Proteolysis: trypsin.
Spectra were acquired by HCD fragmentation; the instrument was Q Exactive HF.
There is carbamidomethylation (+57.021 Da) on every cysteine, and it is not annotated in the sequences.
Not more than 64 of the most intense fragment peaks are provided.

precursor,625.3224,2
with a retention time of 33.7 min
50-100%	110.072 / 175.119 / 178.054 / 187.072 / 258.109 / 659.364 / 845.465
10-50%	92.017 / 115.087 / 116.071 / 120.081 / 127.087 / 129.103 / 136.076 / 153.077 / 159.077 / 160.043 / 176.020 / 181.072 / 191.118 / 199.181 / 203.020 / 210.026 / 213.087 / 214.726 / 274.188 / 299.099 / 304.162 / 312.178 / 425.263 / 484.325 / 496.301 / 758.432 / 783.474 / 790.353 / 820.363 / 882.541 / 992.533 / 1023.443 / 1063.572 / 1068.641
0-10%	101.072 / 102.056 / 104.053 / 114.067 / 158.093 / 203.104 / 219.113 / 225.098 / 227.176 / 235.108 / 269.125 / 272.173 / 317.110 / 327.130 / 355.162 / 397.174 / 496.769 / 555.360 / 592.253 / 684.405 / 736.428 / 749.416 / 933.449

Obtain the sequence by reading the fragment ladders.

Precursor: m/z 625.3224; charge: 2+; neutral mass: 1248.630 Da.

Series: y; read from: C-terminus; start: water plus a proton (19.018):
y1 175.119: +156.101 = R
y2 312.178: +137.059 = H
y3 425.263: +113.085 = L/I
y4 496.301: +71.038 = A
y5 659.364: +163.063 = Y
y6 758.432: +99.068 = V
y7 845.465: +87.033 = S
y8 992.533: +147.068 = F
y9 1063.572: +71.039 = A
Beyond the last y ion, up to the whole peptide (MH+): 186.07 = maybe W, or A + D, or E + G; order not shown

b fragments, read from the N-terminus, starting with one proton (1.007):
b? 187.072: +186.065 = maybe W, or A + D, or E + G; order not shown
b? 258.109: +71.037 = A

From these steps alone: (186.065 Da)AFSVYALHR. Each L may be isoleucine.

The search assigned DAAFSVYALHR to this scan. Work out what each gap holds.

- DA: calculated 186.064, observed 186.065
Whole peptide: calculated 1248.625 Da, measured 1248.630.

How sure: 0.99
Ion assignments: [(110.072, "imm. H"), (120.081, "imm. F"), (136.076, "imm. Y"), (158.093, "y1-NH3"), (159.077, "a2"), (175.119, "y1"), (187.072, "b2"), (191.118, "AF-CO internal"), (219.113, "AF internal"), (235.108, "FS internal"), (258.109, "b3"), (312.178, "y2"), (425.263, "y3"), (496.301, "y4"), (496.769, "y8^2+"), (659.364, "y5"), (758.432, "y6"), (845.465, "y7"), (992.533, "y8"), (1063.572, "y9")]